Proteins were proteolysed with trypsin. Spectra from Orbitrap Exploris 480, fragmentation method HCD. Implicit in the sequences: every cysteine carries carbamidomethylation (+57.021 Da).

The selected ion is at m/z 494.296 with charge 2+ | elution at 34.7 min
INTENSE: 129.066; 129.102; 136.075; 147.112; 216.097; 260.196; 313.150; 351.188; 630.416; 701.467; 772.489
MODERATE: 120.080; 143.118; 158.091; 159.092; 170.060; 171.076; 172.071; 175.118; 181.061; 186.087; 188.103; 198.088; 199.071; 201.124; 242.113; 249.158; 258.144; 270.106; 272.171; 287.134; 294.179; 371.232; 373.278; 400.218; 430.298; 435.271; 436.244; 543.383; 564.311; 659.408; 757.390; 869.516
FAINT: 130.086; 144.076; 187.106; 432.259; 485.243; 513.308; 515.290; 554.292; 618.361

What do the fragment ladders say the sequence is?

The precursor ion (m/z 494.296, charge 2+) has a neutral mass of 986.577 Da.

Start at 19.018 (water plus a proton) and follow the y series from the C-terminus:
y1 147.112: +128.094 = K
y2 260.196: +113.084 = L/I
y3 373.278: +113.082 = L/I
y4 430.298: +57.020 = G
y5 543.383: +113.085 = L/I
y6 630.416: +87.033 = S
y8 772.489: +142.073 = a gap consistent with A + A
Beyond the last y ion, up to the whole peptide (MH+): 215.10 = possibly N + T, or Q + S

b-ion series, N-terminus onward, starting at 1.007 (a proton):
b2 216.097: +215.090 = possibly N + T, or Q + S
b3 287.134: +71.037 = A

Joining the ladders at b 287.134 and y 630.416: 71.04 = A

These steps get as far as (215.090 Da)AASLGLLK, leaving the gaps open. Any L could be I.

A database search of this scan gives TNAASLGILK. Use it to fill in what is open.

215.090: TN, 215.091 by calculation
Total: 986.576 Da calculated, 986.577 Da from the precursor.

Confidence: 99%
Fragment assignments: [(129.102, "y1-H2O"), (130.086, "y1-NH3"), (147.112, "y1"), (158.091, "int NA-CO"), (186.087, "int NA"), (188.103, "a2"), (198.088, "b2-H2O"), (199.071, "b2-NH3"), (201.124, "int SL"), (216.097, "b2"), (258.144, "int SLG"), (260.196, "y2"), (270.106, "b3-NH3"), (287.134, "b3"), (373.278, "y3"), (430.298, "y4"), (543.383, "y5"), (630.416, "y6"), (772.489, "y8")]